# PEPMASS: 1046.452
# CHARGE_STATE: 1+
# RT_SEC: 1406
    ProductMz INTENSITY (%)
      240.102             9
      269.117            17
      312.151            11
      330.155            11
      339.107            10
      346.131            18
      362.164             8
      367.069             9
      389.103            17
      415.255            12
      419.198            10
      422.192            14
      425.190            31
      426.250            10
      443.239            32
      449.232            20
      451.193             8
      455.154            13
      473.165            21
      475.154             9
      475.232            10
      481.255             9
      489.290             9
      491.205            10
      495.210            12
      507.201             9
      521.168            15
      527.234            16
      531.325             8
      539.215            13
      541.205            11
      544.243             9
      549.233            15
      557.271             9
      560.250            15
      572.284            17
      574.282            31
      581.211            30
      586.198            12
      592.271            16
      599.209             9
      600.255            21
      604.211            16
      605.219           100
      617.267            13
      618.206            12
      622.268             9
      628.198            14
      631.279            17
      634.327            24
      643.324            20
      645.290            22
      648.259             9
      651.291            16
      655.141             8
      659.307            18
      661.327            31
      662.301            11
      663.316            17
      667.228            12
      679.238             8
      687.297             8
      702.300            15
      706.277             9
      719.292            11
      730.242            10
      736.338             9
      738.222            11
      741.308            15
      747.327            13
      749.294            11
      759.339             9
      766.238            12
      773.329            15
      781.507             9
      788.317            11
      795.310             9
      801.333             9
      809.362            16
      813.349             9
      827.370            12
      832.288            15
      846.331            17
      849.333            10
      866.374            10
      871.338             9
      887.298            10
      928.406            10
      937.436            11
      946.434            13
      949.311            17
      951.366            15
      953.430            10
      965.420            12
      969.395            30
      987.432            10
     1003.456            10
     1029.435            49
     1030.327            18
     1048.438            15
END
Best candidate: VTEIMSM(+15.99)GY - 0.99
Modifications: oxidation on M7
Explained intensity: 18%
Bond coverage: 5 of 8
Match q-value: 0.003
From protein: UV excision repair protein RAD23 homolog B (RAD23B, P54727)
Protein positions: 194-202
Protein's organism: Homo sapiens
Neutral mass: 1045.445 Da
Order taken from the database: V1-T2, M7-Y9
Peak assignments: 473.165 = y4, 604.211 = y5, 846.331 = y7, 330.155 = b3, 443.239 = b4, 574.282 = b5, 661.327 = b6, 455.154 = y4-H2O, 586.198 = y5-H2O, 643.324 = b6-H2O, 415.255 = a4, 1029.435 = precursor-NH3

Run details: Species of origin: Homo sapiens. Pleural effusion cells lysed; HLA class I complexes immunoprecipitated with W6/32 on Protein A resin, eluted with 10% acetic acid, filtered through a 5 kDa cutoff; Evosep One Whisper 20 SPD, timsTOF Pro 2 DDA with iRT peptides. No protease step here; the peptides were measured undigested. Data were collected on Bruker Daltonics timsTOF series.